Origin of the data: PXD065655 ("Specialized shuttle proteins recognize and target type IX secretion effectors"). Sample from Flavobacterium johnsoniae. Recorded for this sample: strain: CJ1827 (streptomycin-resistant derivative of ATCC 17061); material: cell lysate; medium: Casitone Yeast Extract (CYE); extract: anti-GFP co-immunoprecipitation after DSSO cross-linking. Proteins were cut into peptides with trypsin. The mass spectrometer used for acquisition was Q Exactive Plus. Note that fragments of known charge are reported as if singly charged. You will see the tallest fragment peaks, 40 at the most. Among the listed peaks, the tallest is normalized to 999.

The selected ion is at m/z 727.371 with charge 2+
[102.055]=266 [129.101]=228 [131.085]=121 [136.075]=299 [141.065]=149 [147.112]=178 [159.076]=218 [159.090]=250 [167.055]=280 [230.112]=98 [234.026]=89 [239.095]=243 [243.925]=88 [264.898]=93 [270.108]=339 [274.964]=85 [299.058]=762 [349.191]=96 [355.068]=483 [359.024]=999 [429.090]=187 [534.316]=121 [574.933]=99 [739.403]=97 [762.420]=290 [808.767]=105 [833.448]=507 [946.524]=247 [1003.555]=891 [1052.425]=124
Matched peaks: 147.11 y1 +K; 349.19 y3 +AM; 762.42 y7; 833.45 y8 +A; 946.52 y9 +L; 1003.56 y10 +G; 159.08 b2 +AS; 129.10 y1-H2O; 141.07 b2-H2O; 270.11 b3-H2O; 230.11 internal TQ; 102.06 imm. E; 136.08 imm. Y
Sequence: ASEYGLATQIAAMK (confident)
PTMs: none | Calculated mass: 1452.7283 Da | Cleavages seen: 7 of 13 | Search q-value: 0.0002 | Taxon: Flavobacterium johnsoniae